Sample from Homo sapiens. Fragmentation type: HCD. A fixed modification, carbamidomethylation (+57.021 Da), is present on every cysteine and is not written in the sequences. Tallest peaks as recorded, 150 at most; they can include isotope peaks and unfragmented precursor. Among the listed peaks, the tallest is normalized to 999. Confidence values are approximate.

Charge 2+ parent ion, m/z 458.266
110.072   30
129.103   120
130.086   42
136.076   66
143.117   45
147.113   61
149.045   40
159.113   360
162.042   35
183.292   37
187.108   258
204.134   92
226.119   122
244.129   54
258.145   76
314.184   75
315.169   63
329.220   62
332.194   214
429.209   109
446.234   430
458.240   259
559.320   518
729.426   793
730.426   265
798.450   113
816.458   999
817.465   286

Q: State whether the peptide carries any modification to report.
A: Nope.

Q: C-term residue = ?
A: Residue: lysine (K).

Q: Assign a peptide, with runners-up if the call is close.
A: VSGLINQGK
Conf.: 99%
Competing matches: none in contention

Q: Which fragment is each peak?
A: 816.458 = y(8), 729.426 = y(7), 559.320 = y(5), 446.234 = y(4), 159.113 = a(2), 817.465 = y(8) isotope, 730.426 = y(7) isotope, 187.108 = b(2), 332.194 = y(3), 226.119 = b(3)-H2O, 129.103 = y(1)-H2O, 798.450 = y(8)-H2O, 429.209 = y(4)-NH3, 204.134 = y(2), 258.145 = int(SGL), 314.184 = y(3)-H2O, 315.169 = y(3)-NH3, 147.113 = y(1), 244.129 = b(3), 130.086 = y(1)-NH3

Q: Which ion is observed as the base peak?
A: The ion at m/z 816.458 is y(8), corresponding to the last 8 residues (SGLINQGK), charge 1+.